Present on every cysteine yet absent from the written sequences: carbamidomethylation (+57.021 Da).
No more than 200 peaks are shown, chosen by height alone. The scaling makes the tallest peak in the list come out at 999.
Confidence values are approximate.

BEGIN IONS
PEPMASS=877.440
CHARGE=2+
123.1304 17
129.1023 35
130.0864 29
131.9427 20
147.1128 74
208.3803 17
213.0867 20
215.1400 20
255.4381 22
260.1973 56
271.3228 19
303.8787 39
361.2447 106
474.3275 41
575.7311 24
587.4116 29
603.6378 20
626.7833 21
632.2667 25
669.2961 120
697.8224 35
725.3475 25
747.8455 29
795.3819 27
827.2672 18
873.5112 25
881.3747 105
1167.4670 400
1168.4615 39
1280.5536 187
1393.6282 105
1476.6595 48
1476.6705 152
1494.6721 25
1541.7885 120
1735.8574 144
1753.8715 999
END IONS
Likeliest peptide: PDANRDPDGNDILTIK
Est. probability: 0.99
Also possible: none
Monoisotopic mass: 1752.8642 Da | Matched intensity: 85% | Bonds covered: 8 of 15 | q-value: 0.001 | From protein: Putative Surface associated S-layer protein (NCAV_0187, A0A2K5AP30) | Position in protein: 1025-1040 | Species: Candidatus Nitrosocaldus | Observed mass: 1752.865 Da | Residues whose order the peaks leave open: P1-D2, A3-D6, P7-D8, G9-D11
Assigned peaks: {"147.1128": "y1", "260.1973": "y2", "361.2447": "y3", "474.3275": "y4", "587.4116": "y5", "873.5112": "y8", "1541.7885": "y14", "213.0867": "b2", "669.2961": "b6", "881.3747": "b8", "1167.4670": "b11", "1280.5536": "b12", "1393.6282": "b13", "1494.6721": "b14", "747.8455": "b14++", "129.1023": "y1-H2O", "130.0864": "y1-NH3", "632.2667": "b12-NH3++", "1476.6705": "b14-H2O", "795.3819": "b15-H2O++", "1753.8715": "p", "215.1400": "int. LT", "1168.4615": "b11 13C"}

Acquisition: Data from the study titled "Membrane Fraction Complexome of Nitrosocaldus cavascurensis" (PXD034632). Taxonomy: Candidatus Nitrosocaldus cavascurensis. Sample details: material: cell membrane fraction; medium: freshwater medium with 1 mM ammonium chloride and 1 mM pyruvate; setting: bioreactor batch culture at 68 °C, pH 7.0; extract: n-dodecyl-beta-D-maltoside solubilized membrane proteins, blue-native PAGE gel bands. Digest: trypsin. The instrument used was Q Exactive HF. Peaks come from MaxQuant's processed lists, in which most multiply charged fragments are given as 1+.